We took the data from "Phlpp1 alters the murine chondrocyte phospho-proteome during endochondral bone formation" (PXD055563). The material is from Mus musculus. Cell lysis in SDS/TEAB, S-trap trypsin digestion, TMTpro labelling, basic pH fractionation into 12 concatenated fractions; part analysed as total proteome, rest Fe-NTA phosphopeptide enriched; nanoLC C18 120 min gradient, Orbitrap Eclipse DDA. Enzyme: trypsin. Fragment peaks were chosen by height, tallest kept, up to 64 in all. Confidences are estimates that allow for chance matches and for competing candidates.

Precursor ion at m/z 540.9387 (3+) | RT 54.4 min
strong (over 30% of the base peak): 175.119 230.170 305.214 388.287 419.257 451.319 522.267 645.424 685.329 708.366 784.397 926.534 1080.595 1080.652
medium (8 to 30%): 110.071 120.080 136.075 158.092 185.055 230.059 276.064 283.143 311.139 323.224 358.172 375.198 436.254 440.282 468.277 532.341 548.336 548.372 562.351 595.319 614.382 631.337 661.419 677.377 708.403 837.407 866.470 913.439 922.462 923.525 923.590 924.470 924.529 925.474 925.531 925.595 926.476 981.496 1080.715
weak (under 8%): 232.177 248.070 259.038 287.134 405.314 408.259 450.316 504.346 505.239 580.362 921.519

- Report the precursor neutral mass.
  The expression (m/z − 1.00728) × 3 evaluates to 1619.794 Da.

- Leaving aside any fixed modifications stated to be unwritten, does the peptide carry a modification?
  Yes, the peptide is modified: carbamidomethylation on C1 and a TMTpro tag on K3.

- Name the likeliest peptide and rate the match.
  {"C[Carbamidomethyl]DK[TMTpro]EVYFAER": 0.99}

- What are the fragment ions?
  120.080 is Imm-F, 136.075 is Imm-Y, 158.092 is y1-NH3, 175.119 is y1, 248.070 is a2, 276.064 is b2, 287.134 is y2-NH3, 305.214 is tag ion, 358.172 is y3-NH3, 375.198 is y3, 505.239 is y4-NH3, 522.267 is y4, 661.419 is K[TMTpro]EV internal, 677.377 is DK[TMTpro]E internal, 685.329 is y5, 708.366 is b3, 784.397 is y6, 837.407 is b4, 913.439 is y7

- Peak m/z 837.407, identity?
  The identity of the m/z 837.407 peak is b4: the first 4 residues (CDKE), charge 1+.

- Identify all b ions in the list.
  b2, b3 and b4.

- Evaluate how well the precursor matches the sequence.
  The calculated m/z equals 540.9386; accordingly, the error equals +0.3 ppm.